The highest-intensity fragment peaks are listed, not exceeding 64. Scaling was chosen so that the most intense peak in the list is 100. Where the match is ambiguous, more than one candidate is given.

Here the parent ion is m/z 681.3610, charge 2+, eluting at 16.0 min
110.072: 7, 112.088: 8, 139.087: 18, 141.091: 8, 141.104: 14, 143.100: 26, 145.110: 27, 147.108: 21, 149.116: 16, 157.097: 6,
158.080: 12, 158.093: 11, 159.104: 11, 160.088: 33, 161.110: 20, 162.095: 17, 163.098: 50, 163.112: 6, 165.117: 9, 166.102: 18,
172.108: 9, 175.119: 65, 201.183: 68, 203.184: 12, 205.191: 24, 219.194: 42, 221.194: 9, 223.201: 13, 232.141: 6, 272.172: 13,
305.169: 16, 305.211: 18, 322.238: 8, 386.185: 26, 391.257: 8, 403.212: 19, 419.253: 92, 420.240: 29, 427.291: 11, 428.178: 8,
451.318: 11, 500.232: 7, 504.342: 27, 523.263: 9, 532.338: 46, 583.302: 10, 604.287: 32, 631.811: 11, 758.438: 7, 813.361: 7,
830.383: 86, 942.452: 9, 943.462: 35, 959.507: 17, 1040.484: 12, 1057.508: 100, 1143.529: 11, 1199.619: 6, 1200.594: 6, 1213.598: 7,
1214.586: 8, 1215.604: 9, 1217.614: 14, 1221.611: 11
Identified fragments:
immonium R-NH3: 112.09
y1-NH3: 158.09
y1: 175.12
whole tag: 305.21
y3-NH3: 386.19
a1: 391.26
y3: 403.21
b1: 419.25
internal-PESN: 428.18
y4-NH3: 500.23
a2: 504.34
b2: 532.34
y5: 604.29
b4: 758.44
y7-NH3: 813.36
y7: 830.38
y8: 943.46
b6: 959.51
Proposed peptide: (itraq8)-NLPESNPMR
Confidence: 99%
Lower-ranked matches: nothing close
Formula: C50[13C]7H96N17[15N]O18S | Monoisotopic mass: 1360.7076 Da | Intensity explained: 39% | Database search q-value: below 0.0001 | Source protein: Ubiquinol-cytochrome-c reductase complex assembly factor 3 (A0A3Q1GF60) | Organism: Acanthochromis polyacanthus | Observed mass: 1360.707 Da | Order not fixed by the main ion series: P3-E4, S5-N6, P7-M8

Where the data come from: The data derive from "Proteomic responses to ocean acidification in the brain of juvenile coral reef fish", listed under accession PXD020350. The specimen is from Acanthochromis polyacanthus. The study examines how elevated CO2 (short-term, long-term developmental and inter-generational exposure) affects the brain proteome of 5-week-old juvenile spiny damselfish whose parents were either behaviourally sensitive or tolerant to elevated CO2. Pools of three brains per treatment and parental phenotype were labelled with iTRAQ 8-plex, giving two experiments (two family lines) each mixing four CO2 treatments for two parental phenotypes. Recorded for this sample: material: whole brain; time: juvenile, 5 weeks old; extract: protein, tryptic peptides, SCX fractionated; mixed channels: control and elevated CO2 (short-term, long-term, inter-generational) for sensitive and tolerant parental phenotypes. Digestion was done with trypsin. Instrument used: Q Exactive HF.